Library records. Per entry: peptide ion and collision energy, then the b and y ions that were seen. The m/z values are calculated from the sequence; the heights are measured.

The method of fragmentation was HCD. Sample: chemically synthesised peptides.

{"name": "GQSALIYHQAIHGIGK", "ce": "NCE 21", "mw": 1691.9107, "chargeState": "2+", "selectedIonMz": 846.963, "mz": [745.399, 1123.601, 511.299, 960.537, 773.910, 1236.685, 1182.627, 374.240, 754.423, 570.325, 688.857, 1319.686, 870.447, 823.478, 1489.791, 204.134, 457.241], "intensity": [1000, 720, 473, 421, 404, 386, 331, 315, 303, 302, 273, 247, 229, 175, 174, 173, 154], "ion": ["b14^2", "y10", "y5", "y9", "b15^2", "y11", "b11", "y4", "y14^2", "b6", "b13^2", "b12", "b8", "y8", "b14", "y2", "b5"]}

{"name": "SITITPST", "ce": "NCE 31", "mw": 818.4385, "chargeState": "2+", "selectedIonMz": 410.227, "mz": [201.123, 304.150, 302.171, 120.066, 405.198, 516.303, 207.098, 415.255], "intensity": [1000, 296, 194, 128, 78, 39, 37, 18], "ion": ["b2", "y3", "b3", "y1", "y4", "b5", "y2", "b4"]}

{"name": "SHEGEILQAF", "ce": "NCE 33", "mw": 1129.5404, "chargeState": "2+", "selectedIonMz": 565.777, "mz": [653.289, 166.086, 766.373, 540.205, 237.123, 894.432, 225.098, 354.141, 383.690, 965.469, 411.162, 365.182, 483.238, 327.148, 447.719], "intensity": [1000, 650, 479, 435, 292, 222, 125, 116, 78, 64, 34, 33, 27, 22, 20], "ion": ["b6", "y1", "b7", "b5", "y2", "b8", "b2", "b3", "b7^2", "b9", "b4", "y3", "b9^2", "b6^2", "b8^2"]}

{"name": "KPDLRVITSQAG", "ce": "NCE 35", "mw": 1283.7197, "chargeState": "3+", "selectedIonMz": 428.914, "mz": [505.803, 147.076, 462.287, 569.833, 411.763, 341.182, 226.155, 355.221], "intensity": [1000, 738, 497, 377, 323, 281, 200, 86], "ion": ["b9^2", "y2", "b8^2", "b10^2", "b7^2", "b3", "b2", "b6^2"]}